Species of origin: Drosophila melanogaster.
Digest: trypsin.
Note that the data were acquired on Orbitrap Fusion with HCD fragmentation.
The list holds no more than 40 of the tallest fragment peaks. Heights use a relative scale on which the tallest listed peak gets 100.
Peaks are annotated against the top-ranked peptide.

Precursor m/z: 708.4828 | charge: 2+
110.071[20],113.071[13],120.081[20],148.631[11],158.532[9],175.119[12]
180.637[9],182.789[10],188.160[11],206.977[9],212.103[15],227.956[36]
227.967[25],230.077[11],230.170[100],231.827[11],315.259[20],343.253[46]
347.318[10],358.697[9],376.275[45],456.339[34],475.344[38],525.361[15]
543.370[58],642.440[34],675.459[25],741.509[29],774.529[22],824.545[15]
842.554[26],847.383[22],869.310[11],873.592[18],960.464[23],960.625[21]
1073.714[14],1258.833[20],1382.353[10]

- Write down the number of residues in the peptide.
  Number of residues: 9.

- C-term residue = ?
  Lysine, K.

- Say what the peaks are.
  230.17 [whole tag], 315.26 [a1], 343.25 [b1], 376.28 [y1], 456.34 [b2], 475.34 [y2], 525.36 [b3-H2O], 543.37 [b3], 642.44 [b4], 675.46 [y4], 741.51 [b5], 774.53 [y5], 824.55 [b6-H2O], 842.55 [b6], 873.59 [y6], 960.63 [y7], 1073.71 [y8]

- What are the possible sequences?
  [TMT6plex]-LLSVVTVVK[TMT6plex] [99%]